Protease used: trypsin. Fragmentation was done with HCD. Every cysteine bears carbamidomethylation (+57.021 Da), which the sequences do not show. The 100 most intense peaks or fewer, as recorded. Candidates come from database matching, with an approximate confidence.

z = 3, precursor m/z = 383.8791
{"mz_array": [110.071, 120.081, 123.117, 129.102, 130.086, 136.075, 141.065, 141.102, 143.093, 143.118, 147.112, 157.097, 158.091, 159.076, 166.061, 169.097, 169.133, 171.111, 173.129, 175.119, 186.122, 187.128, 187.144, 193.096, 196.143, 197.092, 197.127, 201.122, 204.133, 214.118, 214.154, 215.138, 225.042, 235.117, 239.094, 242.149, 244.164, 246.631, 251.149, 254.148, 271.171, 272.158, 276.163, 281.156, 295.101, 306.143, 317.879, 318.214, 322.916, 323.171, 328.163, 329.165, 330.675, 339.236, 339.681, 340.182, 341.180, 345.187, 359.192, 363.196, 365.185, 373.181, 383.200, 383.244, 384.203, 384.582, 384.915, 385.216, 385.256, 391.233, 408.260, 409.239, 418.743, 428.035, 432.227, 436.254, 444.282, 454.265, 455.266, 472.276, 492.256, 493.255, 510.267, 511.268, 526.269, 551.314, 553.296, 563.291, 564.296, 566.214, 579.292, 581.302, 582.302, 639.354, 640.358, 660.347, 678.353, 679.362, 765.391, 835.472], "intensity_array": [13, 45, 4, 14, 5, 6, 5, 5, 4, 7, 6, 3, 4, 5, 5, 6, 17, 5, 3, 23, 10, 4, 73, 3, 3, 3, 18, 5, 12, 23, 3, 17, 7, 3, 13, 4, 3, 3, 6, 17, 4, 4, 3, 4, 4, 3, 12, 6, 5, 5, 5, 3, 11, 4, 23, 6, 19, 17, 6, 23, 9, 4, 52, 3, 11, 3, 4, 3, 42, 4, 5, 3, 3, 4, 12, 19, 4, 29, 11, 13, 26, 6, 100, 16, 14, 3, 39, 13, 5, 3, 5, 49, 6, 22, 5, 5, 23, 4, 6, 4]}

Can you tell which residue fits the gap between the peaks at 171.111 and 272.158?
A difference of 101.047 is observed; it matches threonine (T), residue mass 101.048.

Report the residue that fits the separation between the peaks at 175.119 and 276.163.
The difference is 101.044, which corresponds to threonine (T), residue mass 101.048.

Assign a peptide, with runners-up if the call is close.
LGTLSPAFSTR 0.99

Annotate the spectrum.
510.267 [y4]; 187.144 [internal TL-CO]; 581.302 [y5]; 120.081 [Imm-F]; 454.265 [b5-H2O]; 492.256 [y4-H2O]; 339.681 [y6^2]; 363.196 [y3]; 678.353 [y6]; 175.119 [y1]; 197.127 [internal TL-H2O]; 345.187 [y3-H2O]; 254.148 [b3-H2O]; 215.138 [internal TL]; 511.268 [y4+i]; 472.276 [b5]; 563.291 [y5-H2O]; 330.675 [y6-H2O^2]; 455.266 [b5-H2O+i]; 143.118 [a2]; 169.097 [internal PA]; 493.255 [y4-H2O+i]; 765.391 [y7]; 582.302 [y5+i]; 340.182 [y6^2+i]; 359.192 [internal GTLS]; 201.122 [internal LS]; 141.065 [internal GT-H2O]; 171.111 [b2]; 660.347 [y6-H2O]; 159.076 [internal GT]; 564.296 [y5-H2O+i]; 141.102 [internal PA-CO]; 272.158 [b3]; 679.362 [y6+i]; 158.091 [y1-NH3]; 444.282 [a5]; 306.143 [internal AFS]; 244.164 [a3]; 551.314 [b6-H2O]; 173.129 [internal LS-CO]; 276.163 [y2]; 246.631 [y4-H2O^2]

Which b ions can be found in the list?
b2, b3 and b5.

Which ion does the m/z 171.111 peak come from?
At m/z 171.111: b2, corresponding to the first 2 residues (LG), charge 1+.